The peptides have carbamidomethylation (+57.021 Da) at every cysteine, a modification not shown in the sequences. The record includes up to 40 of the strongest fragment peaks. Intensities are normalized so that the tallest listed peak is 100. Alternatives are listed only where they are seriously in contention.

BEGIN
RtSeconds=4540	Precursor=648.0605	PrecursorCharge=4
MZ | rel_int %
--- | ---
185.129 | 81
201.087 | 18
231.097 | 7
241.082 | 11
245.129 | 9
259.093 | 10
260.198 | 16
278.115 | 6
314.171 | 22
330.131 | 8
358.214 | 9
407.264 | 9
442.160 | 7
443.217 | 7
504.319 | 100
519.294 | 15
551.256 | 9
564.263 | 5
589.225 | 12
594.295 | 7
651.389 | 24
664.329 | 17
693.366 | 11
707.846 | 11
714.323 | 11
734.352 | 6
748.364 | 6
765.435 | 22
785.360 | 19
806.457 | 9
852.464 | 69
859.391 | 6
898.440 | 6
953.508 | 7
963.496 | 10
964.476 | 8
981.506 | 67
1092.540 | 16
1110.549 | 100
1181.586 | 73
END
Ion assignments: 564.263 (y6) | 664.329 (y13^2) | 443.217 (y13^3) | 707.846 (y14^2 +S) | 551.256 (b6) | 714.323 (b7 +Y) | 785.360 (b8 +A) | 898.440 (b9 +I)
Best hit: AHDGGIYAISW[Trp->Kynurenin]SPDSTHLLSASGDK (about even, 40%)
Observed mass: 2588.213 Da

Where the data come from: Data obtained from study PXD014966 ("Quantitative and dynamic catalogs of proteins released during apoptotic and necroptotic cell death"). Organism: Homo sapiens. Sample details: time: 3 h; method: label-free. Digestion enzyme: trypsin. For these spectra the fragmentation method was HCD.